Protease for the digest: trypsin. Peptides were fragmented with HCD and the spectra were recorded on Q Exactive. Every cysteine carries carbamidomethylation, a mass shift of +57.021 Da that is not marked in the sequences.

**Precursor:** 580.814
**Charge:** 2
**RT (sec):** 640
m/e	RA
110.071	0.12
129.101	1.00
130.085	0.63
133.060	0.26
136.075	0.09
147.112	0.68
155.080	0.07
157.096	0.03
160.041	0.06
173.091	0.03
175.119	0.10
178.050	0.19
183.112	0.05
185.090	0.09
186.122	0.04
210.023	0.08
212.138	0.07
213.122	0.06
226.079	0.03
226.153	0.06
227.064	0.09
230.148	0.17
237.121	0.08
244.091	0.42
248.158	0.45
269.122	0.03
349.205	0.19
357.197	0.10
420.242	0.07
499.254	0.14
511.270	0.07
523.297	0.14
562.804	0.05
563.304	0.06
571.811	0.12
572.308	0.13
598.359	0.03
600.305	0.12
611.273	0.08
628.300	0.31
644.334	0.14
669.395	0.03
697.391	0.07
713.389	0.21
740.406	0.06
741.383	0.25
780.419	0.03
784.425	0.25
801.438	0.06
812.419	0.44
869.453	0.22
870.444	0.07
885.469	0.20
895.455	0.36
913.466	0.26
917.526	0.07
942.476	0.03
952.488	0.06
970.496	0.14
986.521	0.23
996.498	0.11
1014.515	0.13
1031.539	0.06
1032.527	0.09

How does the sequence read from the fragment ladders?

The precursor ion (m/z 580.814, charge 2+) has a neutral mass of 1159.613 Da.

The y series is read from the C-terminus and starts from water plus a proton (19.018):
y1 147.112: +128.094 = K
y2 248.158: +101.046 = T
y3 349.205: +101.047 = T
y4 420.242: +71.037 = A
y 917.526: +497.284 = residues not identified by this step
MH+ minus the last y ion: 243.09 = a gap that fits D + Q, or E + N, or G + W (order open)

Start at 1.007 (a proton) and follow the b series from the N-terminus:
b2 244.091: +243.084 = a gap that fits D + Q, or E + N, or G + W (order open)
b4 499.254: +255.163 = a gap that fits R + V (order open)
b5 628.300: +129.046 = E
b6 741.383: +113.083 = L/I
b7 812.419: +71.036 = A
b8 913.466: +101.047 = T
b9 1014.515: +101.049 = T
Subtract the last b ion from the whole peptide (MH+, less water): 128.10 = K

That gives <243.084><255.163>ELATTK; these steps do not settle the rest. Each L may be isoleucine.

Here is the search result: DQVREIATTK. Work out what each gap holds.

- DQ: calculated 243.086, observed 243.084
- VR: calculated 255.170, observed 255.163
The whole peptide comes to 1159.620 Da, against 1159.613 measured.

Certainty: secure, 99%
Assigned peaks:
147.112 y(1) +K
248.158 y(2) +T
349.205 y(3) +T
420.242 y(4) +A
917.526 y(8)
523.297 y(9)²⁺ +Q
244.091 b(2) +DQ
499.254 b(4) +VR
628.300 b(5) +E
741.383 b(6) +I
812.419 b(7) +A
913.466 b(8) +T
1014.515 b(9) +T
129.101 y(1)-H2O
130.085 y(1)-NH3
230.148 y(2)-H2O
801.438 y(7)-NH3
226.079 b(2)-H2O
227.064 b(2)-NH3
611.273 b(5)-NH3
895.455 b(8)-H2O
996.498 b(9)-H2O
600.305 a(5)
713.389 a(6)
784.425 a(7)
885.469 a(8)
986.521 a(9)
571.811 precursor-H2O²⁺
155.080 internal AT-H2O
173.091 internal AT
572.308 precursor-H2O²⁺+i